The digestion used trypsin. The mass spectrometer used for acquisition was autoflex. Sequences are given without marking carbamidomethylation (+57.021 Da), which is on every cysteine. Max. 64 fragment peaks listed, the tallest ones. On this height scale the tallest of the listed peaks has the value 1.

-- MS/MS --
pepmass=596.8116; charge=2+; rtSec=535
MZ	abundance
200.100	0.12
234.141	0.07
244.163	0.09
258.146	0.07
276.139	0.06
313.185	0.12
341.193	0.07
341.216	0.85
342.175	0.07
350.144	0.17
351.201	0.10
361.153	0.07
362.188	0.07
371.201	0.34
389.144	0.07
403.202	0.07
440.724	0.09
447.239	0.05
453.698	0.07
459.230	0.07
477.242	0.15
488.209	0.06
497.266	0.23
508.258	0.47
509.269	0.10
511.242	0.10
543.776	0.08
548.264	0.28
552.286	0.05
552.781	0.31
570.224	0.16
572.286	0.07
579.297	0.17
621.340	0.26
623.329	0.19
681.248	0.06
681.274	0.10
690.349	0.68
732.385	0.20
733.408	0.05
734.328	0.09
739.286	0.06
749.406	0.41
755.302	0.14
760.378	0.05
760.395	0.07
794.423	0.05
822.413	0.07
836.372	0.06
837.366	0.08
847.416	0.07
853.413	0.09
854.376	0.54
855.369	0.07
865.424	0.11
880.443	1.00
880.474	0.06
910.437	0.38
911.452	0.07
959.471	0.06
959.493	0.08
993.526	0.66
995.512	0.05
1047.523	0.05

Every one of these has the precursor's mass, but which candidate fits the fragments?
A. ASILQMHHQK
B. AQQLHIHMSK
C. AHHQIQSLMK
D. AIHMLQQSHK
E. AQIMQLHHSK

Answer: E, AQIMQLHHSK.

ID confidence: very high, 99%
Assigned peaks:
m/z 200.10: b2
m/z 234.14: y2
m/z 313.19: b3
m/z 371.20: y3
m/z 403.20: b7-NH3^2+
m/z 440.72: y7^2+
m/z 497.27: y8^2+
m/z 508.26: y4
m/z 552.29: y9-H2O^2+
m/z 552.78: y9-NH3^2+
m/z 572.29: b5
m/z 621.34: y5
m/z 732.39: y6-NH3
m/z 749.41: y6
m/z 822.41: b7
m/z 880.44: y7
m/z 959.49: b8
m/z 993.53: y8